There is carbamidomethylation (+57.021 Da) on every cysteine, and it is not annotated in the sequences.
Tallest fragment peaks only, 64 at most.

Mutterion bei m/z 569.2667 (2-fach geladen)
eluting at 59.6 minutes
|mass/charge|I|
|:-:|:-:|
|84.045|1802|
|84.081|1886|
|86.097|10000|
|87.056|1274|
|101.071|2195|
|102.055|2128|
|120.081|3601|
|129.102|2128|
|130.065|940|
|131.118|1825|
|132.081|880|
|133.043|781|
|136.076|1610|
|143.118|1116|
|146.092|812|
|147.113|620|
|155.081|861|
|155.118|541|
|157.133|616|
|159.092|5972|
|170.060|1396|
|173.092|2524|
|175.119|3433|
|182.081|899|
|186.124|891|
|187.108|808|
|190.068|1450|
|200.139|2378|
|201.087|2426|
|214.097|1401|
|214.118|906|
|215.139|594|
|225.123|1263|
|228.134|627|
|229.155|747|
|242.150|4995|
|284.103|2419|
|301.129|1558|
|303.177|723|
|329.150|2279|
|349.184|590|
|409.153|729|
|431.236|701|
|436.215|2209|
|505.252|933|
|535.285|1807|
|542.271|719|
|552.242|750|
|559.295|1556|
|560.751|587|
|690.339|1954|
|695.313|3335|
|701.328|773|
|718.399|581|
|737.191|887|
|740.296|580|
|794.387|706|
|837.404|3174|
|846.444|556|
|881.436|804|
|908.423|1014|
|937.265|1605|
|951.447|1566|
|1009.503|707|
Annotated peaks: y1 = 175.12; y2 = 303.18; y3 = 431.24; y4 = 559.30; y5 = 690.34; y6 = 837.40; y7 = 951.45; b2 = 301.13; y4-NH3 = 542.27; b2-NH3 = 284.10; prec-NH3++ = 560.75; immonium Q-NH3 = 84.05; immonium N = 87.06; immonium Q = 101.07; immonium F = 120.08; immonium W = 159.09
Putative peptide: WNFMQQQR
Confidence: 0.99
Intensity explained: 32%
Backbone bonds with an ion: 7 of 7
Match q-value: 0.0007
From protein: Keratin, type II cuticular Hb2 (KRT82, Q9NSB4)
Residues: 152-159
Taxon: Homo sapiens
Precursor neutral mass: 1136.519 Da
Order taken from the database: none

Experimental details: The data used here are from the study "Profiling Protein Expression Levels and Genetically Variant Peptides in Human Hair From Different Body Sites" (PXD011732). Taxonomy: Homo sapiens. The sample was digested using trypsin. Peptides were fragmented with HCD and the spectra were recorded on Q Exactive.